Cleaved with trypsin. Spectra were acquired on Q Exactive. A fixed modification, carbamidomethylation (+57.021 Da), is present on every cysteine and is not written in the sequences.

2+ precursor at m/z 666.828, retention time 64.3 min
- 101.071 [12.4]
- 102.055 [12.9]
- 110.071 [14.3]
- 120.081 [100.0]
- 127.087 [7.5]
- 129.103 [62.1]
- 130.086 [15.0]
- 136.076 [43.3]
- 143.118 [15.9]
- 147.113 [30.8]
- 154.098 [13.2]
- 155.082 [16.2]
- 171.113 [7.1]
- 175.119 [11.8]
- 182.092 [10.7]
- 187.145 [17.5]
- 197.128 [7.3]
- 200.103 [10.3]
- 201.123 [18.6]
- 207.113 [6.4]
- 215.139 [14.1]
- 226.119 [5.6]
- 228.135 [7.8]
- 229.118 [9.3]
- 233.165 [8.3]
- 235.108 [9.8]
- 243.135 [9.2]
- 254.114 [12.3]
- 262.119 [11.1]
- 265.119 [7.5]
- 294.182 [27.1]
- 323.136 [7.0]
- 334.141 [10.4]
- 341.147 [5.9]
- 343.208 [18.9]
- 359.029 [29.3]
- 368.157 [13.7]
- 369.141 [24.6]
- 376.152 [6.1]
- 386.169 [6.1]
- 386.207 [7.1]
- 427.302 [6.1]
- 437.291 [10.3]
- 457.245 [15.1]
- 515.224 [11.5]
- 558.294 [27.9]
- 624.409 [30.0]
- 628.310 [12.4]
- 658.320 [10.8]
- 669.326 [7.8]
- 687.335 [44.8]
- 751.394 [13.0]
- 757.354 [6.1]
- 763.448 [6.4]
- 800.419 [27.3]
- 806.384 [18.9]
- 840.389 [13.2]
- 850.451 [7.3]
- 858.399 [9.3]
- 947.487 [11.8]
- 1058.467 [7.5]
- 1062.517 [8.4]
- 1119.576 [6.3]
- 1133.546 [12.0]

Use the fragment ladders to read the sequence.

For the precursor at m/z 666.828 in charge state 2+, the neutral mass is 1331.641 Da.

y ions: C-terminus first, starting mass water plus a proton (19.018):
y1 147.113: +128.095 = K
y2 294.182: +147.069 = F
y3 457.245: +163.063 = Y
y4 558.294: +101.049 = T
y5 687.335: +129.041 = E
y6 800.419: +113.084 = L/I
y7 947.487: +147.068 = F
y8 1062.517: +115.030 = D
y9 1133.546: +71.029 = A
Between the last y ion and the whole peptide (MH+): 199.10 = possibly A + Q

The b series is read from the N-terminus and starts from a proton (1.007):
b2 200.103: +199.096 = possibly A + Q
b ion 386.169: +186.066 = possibly W, or A + D, or E + G

Sequence with mass gaps: {199.096}ADFLETYFK. Read L as L or I.

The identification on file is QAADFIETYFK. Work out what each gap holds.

199.096 = QA (calculated 199.096)
Peptide mass: 1331.640 Da (calculated).

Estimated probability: 99%
Identified fragments:
101.071 → a1
102.055 → imm E
120.081 → imm F
129.103 → y1-H2O
130.086 → y1-NH3
136.076 → imm Y
147.113 → y1
182.092 → b2-H2O
200.103 → b2
215.139 → int(IE-CO)
243.135 → int(IE)
254.114 → b3-NH3
265.119 → int(TY)
294.182 → y2
334.141 → int(ADF)
368.157 → b4-H2O
369.141 → b4-NH3
386.169 → b4
457.245 → y3
515.224 → b5-H2O
558.294 → y4
628.310 → b6-H2O
658.320 → precursor-NH3++
669.326 → y5-H2O
687.335 → y5
757.354 → b7-H2O
800.419 → y6
858.399 → b8-H2O
947.487 → y7
1062.517 → y8
1133.546 → y9